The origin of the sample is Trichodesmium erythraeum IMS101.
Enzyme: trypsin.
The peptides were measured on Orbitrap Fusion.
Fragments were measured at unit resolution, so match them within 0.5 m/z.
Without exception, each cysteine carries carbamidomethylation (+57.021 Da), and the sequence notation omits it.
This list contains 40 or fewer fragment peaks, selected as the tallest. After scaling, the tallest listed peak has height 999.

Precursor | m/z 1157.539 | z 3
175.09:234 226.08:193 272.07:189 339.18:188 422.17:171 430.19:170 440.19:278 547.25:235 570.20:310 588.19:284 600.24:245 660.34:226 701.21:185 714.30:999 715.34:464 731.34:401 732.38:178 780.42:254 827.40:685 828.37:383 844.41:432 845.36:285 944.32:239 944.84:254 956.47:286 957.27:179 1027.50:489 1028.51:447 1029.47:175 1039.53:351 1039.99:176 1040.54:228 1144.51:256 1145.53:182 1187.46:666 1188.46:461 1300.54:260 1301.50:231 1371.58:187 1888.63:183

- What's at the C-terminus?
  Arginine (R).

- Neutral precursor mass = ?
  By the relation M = (m/z − 1.00728) × 3, M is 3469.595 Da.

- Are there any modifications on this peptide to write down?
  Yes, oxidation on M1.

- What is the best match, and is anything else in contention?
  M[+15.9949]KEAALAIANDPAGITPGDCSALCAEIGGYFDR [confident, 99%]

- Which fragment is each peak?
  {"714.30": "y6", "827.40": "y7", "1187.46": "y10", "1027.50": "y9", "715.34": "y6 isotope", "1188.46": "y10 isotope", "844.41": "b8", "731.34": "b7", "828.37": "y7 isotope", "956.47": "y8", "845.36": "b8 isotope", "1300.54": "y11", "1144.51": "b11", "944.84": "y17^2", "600.24": "y4", "547.25": "b5", "175.09": "y1", "1301.50": "y11 isotope", "660.34": "b6", "272.07": "y2-H2O", "1371.58": "y12", "1145.53": "b11 isotope", "957.27": "y8 isotope", "732.38": "b7 isotope"}

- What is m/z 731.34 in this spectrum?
  m/z 731.34, ion b7, the first 7 residues (MKEAALA), charge 1+.